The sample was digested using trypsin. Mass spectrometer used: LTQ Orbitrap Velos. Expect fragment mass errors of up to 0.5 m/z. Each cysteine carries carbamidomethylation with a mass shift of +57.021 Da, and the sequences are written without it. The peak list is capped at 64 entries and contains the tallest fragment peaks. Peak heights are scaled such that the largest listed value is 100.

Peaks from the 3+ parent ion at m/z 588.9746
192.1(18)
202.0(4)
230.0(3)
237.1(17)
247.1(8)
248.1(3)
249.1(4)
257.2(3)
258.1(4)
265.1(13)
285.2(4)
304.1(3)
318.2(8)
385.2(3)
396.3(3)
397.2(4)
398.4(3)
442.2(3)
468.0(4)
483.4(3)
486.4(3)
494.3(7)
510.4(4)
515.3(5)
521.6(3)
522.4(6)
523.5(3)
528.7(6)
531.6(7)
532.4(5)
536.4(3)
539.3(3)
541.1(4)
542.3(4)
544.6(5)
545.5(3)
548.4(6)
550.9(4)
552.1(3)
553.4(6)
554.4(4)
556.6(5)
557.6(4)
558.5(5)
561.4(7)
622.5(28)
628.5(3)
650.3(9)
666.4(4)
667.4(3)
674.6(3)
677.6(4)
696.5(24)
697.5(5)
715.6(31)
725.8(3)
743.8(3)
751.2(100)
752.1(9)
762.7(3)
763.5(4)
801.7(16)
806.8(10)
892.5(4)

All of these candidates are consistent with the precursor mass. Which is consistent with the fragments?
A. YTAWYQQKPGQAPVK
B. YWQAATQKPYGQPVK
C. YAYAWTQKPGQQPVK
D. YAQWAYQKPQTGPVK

The answer is A, YTAWYQQKPGQAPVK.

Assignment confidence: very strong, 99%
Matched peaks: a2 = 237.1; b2 = 265.1; b4 = 522.4; y11++ = 622.5; y7 = 696.5; y7 13C = 697.5; y12++ = 715.6; y13++ = 751.2; y14++ = 801.7